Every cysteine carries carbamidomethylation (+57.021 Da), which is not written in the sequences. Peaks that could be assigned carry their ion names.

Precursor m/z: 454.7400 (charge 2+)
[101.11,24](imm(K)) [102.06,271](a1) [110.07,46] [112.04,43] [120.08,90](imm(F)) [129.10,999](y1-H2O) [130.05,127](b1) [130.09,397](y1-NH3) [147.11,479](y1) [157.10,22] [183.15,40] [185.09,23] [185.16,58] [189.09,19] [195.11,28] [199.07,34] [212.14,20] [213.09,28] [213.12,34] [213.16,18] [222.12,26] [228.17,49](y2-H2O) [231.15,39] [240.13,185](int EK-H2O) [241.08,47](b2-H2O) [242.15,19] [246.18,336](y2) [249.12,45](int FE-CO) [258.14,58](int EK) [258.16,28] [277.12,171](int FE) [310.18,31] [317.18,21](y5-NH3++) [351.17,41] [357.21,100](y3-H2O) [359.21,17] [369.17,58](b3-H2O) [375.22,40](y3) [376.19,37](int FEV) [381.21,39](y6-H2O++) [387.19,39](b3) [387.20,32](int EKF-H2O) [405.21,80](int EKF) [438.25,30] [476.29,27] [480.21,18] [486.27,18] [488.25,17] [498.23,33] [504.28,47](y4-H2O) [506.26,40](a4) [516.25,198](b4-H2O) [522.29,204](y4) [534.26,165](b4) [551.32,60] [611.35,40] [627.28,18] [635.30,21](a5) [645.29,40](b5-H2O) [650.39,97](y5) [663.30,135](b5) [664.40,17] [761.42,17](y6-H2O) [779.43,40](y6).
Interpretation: [Acetyl]-SEKFEVK (very strong)
Modified residues: acetylation on the N-terminus | Chemical formula: C41H65N9O14 | Calculated monoisotopic mass: 907.4651 Da | Explained intensity: 84% | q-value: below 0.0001 | Protein's organism: Mus musculus

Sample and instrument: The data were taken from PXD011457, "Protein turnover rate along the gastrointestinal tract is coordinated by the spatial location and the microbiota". The sample was taken from Mus musculus. Experimental condition: fraction: SAX fraction pH 11. The proteins underwent trypsin digestion. Peptides were fragmented with HCD.